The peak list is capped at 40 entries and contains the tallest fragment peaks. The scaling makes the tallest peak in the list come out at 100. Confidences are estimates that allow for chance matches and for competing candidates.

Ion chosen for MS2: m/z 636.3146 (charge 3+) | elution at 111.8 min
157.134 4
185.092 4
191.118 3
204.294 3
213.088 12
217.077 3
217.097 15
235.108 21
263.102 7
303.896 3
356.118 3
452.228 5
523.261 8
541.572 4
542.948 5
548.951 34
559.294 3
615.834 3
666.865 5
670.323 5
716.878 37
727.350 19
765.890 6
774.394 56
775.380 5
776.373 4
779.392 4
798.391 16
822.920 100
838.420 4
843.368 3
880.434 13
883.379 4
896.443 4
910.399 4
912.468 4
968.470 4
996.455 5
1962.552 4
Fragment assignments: no assignments
ID: unassigned
Neutral mass: 1905.922 Da

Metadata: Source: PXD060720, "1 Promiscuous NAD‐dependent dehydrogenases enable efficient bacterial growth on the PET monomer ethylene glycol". Organism(s): Paracoccus denitrificans SD1. Sample conditions: material: cells. Cleavage enzyme: trypsin. Precursors were fragmented using HCD; instrument: Orbitrap Exploris 480.